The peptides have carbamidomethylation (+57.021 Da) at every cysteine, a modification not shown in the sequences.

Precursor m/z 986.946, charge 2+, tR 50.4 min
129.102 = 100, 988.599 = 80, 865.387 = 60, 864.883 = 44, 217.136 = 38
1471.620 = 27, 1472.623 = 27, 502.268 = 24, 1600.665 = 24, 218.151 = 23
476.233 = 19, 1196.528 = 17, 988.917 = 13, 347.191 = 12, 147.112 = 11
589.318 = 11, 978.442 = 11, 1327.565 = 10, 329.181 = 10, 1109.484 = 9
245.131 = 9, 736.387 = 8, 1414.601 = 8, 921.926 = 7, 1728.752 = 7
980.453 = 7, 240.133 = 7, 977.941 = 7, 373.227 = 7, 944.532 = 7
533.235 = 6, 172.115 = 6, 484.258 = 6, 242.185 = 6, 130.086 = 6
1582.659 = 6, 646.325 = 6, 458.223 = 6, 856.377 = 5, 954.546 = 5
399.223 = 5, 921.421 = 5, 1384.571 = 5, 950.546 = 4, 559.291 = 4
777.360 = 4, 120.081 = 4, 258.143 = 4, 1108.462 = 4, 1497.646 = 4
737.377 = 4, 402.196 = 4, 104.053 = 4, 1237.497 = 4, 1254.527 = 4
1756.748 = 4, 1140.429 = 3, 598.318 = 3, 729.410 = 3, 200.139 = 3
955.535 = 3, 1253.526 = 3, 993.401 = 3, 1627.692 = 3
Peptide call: MIKEGSMSEDEFIEEAK (0.99)
PTMs: none; Formula: C83H133N19O32S2; Share of listed intensity explained: 79%; Taxon: Homo sapiens; Residues whose order the peaks leave open: S8-E9
Identified fragments: 147.112 is y(1), 218.151 is y(2), 347.191 is y(3), 476.233 is y(4), 589.318 is y(5), 736.387 is y(6), 980.453 is y(8), 1196.528 is y(10), 1327.565 is y(11), 1414.601 is y(12), 1471.620 is y(13), 1600.665 is y(14), 1728.752 is y(15), 864.883 is y(15)^2+, 921.421 is y(16)^2+, 245.131 is b(2), 373.227 is b(3), 502.268 is b(4), 559.291 is b(5), 646.325 is b(6), 777.360 is b(7), 1108.462 is b(10), 1237.497 is b(11), 1384.571 is b(12), 1497.646 is b(13), 129.102 is y(1)-18, 130.086 is y(1)-17, 200.139 is y(2)-18, 329.181 is y(3)-18, 458.223 is y(4)-18, 1582.659 is y(14)-18, 856.377 is y(15)-17^2+, 484.258 is b(4)-18, 217.136 is a(2), 977.941 is precursor-18^2+, 240.133 is internal KE-18, 242.185 is internal IK, 258.143 is internal KE, 402.196 is internal KEGS, 104.053 is imm. M, 120.081 is imm. F, 865.387 is y(15)^2+ isotope, 921.926 is y(16)^2+ isotope, 978.442 is precursor-18^2+ isotope, 1472.623 is y(13) isotope

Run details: Species: Homo sapiens. Experimental condition: extract: whole proteome; method: triplex SILAC (light/medium/heavy), basic reversed-phase fractionation, Q Exactive; silac mix: light lenalidomide 1 uM, medium lenalidomide 10 uM, heavy DMSO; fraction: 09. The enzyme used for digestion was trypsin. Peptides were fragmented with HCD.